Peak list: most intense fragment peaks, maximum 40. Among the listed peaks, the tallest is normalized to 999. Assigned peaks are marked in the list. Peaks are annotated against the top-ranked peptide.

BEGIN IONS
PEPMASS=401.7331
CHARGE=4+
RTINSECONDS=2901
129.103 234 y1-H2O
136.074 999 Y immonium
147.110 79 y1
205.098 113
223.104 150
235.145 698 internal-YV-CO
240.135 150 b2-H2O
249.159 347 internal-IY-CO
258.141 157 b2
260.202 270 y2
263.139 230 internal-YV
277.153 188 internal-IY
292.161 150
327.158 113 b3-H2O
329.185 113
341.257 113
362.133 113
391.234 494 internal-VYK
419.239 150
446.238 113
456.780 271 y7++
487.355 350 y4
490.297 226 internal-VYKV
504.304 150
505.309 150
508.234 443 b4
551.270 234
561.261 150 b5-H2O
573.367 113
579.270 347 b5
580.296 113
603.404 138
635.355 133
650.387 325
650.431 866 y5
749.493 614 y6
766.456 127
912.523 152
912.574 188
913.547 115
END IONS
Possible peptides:
#1 KESYAIYVYKVLK (0.99)
PTMs: none
Formula: C78H122N16O20
Precursor error: +0.7 ppm
Explained intensity: 71%
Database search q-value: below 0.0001
Observed mass: 1602.903 Da
Order not shown by the fragments: K1-E2, S3-Y4, K10-V11

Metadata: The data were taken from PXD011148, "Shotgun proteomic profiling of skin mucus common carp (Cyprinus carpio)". The sample was obtained from Cyprinus carpio. Recorded for this sample: material: skin mucus; treatment: non-exposed control; group: non-exposed control. Protein cleavage by trypsin. Spectrometer: TripleTOF 5600.